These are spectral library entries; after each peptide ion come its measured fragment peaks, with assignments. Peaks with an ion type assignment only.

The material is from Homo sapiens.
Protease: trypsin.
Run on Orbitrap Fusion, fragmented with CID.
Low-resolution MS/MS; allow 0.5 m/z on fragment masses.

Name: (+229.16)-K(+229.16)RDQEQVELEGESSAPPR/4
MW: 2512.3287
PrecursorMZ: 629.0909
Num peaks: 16
369.23 450 y3
370.23 103 y3 13C
440.22 224 y4
527.26 232 y5
529.03 379 b9^3+
572.25 999 b10^3+
596.26 119 y6-H2O
614.57 445 y6
663.16 765 b13^3+ or b7-H2O^2+
686.24 569 b14-H2O^3+
709.97 901 b15-H2O^3+
716.02 604 b15^3+
736.63 332 b8^2+
793.19 246 b9^2+
800.23 120 y8
801.29 70 y8 13C
Conf.: secure

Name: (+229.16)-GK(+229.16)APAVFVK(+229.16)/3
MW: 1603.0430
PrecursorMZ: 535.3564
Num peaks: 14
358.56 353 b3^2+
376.31 417 y1
377.26 94 y1 13C
406.72 204 b4^2+
442.56 911 b5^2+
475.38 331 y2
476.54 144 y2 13C
492.15 999 b6^2+
565.62 587 b7^2+
615.39 543 b8^2+
622.38 492 y3
715.40 136 b3
721.37 224 y4
722.39 107 y4 13C
Conf.: secure

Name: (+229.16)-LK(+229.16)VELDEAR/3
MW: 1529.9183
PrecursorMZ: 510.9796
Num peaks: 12
175.13 41 y1
246.24 274 y2
315.26 23 a1
343.35 37 b1
375.16 153 y3
464.94 147 b4^2+
505.07 108 precursor-H2O^3+
521.30 33 b5^2+
579.02 791 b6^2+
594.98 44 y8^2+
643.52 999 b7^2+
678.67 154 b8^2+
Conf.: secure

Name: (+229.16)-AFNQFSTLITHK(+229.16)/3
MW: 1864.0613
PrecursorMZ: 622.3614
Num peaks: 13
257.28 305 y2^2+
376.30 775 y1
377.25 180 y1 13C
504.43 786 b7-H2O^2+
513.41 982 y2 or b7^2+
514.86 268 y7^2+
534.27 455 a3
561.00 999 b8-H2O^2+
677.08 371 b10^2+
690.59 800 b4
727.34 517 y4
728.33 230 y4 13C
745.58 216 b11^2+
Conf.: secure